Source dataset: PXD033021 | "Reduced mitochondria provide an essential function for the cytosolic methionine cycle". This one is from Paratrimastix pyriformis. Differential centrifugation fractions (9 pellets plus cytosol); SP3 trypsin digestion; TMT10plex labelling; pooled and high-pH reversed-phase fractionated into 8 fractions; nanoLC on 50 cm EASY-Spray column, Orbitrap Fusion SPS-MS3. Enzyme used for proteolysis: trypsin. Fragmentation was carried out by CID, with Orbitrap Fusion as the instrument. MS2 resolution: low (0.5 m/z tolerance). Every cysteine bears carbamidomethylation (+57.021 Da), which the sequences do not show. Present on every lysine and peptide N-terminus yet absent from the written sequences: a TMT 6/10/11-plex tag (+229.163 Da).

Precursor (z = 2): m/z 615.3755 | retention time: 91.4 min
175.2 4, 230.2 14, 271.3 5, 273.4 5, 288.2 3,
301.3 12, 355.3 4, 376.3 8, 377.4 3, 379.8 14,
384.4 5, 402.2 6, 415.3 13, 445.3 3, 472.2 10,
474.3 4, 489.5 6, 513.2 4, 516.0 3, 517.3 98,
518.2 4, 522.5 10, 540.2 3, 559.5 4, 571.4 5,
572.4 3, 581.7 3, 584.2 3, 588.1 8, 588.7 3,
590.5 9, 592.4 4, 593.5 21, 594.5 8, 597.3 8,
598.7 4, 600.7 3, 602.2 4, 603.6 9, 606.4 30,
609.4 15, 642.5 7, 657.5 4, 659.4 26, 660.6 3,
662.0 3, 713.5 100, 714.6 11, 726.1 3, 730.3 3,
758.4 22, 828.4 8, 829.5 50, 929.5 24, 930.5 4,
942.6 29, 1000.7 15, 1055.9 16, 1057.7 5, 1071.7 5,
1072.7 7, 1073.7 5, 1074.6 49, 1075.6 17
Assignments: y1 = 175.2, y2 = 288.2, y5 = 571.4, y6 = 642.5, y7 = 713.5, y8 = 828.4, y9 = 929.5, b1 = 301.3, b2 = 402.2, b3 = 517.3, b5 = 659.4, b6 = 758.4, b7 = 829.5, b8 = 942.6, precursor-H2O(2+) = 606.4, b3 13C = 518.2, y7 13C = 714.6, y9 13C = 930.5
Peptide: ATDAAVAILR - 0.99
Mods: only the fixed ones | Elemental formula: C51[13C]4H97N14[15N]O16 | Share of listed intensity explained: 55% | Bonds covered: 9 of 9 | Protein's organism: Paratrimastix pyriformis | Precursor neutral mass: 1228.736 Da | Specificity: one end was not made by the enzyme